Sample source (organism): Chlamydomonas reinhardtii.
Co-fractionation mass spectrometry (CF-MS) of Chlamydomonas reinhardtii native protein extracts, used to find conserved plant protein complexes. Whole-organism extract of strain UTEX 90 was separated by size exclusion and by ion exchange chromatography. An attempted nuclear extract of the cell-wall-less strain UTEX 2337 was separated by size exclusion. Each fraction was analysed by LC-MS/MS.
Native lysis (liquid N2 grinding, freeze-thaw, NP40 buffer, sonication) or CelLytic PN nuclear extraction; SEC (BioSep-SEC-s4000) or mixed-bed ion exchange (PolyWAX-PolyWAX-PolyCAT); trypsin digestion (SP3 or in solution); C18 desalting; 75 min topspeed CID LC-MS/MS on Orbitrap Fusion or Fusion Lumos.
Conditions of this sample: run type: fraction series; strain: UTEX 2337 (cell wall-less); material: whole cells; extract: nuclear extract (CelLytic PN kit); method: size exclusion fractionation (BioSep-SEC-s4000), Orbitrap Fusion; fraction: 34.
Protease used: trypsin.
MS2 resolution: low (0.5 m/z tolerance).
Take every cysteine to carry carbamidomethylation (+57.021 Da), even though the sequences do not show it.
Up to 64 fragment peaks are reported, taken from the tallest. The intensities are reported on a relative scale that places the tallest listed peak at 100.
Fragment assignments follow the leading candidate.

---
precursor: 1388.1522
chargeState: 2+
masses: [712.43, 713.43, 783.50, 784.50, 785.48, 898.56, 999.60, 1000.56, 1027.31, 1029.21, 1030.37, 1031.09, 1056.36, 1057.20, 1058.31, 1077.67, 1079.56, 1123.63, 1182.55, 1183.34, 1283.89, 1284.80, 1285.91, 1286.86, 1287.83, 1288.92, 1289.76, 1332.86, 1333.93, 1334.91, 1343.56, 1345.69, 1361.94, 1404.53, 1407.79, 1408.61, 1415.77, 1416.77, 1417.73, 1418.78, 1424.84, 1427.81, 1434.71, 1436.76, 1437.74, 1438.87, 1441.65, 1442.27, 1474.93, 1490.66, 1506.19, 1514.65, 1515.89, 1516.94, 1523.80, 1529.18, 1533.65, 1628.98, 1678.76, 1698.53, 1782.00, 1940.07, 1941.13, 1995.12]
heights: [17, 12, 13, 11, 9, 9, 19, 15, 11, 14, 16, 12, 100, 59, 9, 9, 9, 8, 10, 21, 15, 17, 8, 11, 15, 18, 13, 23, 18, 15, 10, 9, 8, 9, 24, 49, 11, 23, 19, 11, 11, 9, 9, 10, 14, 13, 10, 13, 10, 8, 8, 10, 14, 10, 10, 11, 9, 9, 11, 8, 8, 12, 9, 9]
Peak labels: 712.43 [y6]; 783.50 [y7 +A]; 898.56 [y8 +D]; 999.60 [y9 +T]; 1286.86 [y12 +STV]; 1415.77 [y13 +E]; 1514.65 [y14 +V]; 1182.55 [y11-17 or y21^2]; 1000.56 [y9 iso1]
Possible peptides:
1) GLNGAPVVECTYVESTVTDAPYFASK | high, 90%
PTMs: only the fixed ones
Formula: C123H187N29O42S
Precursor error: -7.6 ppm
Bonds covered: 7 of 25
Neutral mass: 2774.290 Da
Stretches of unproven order: G1-Y12, S15-V17, P21-K26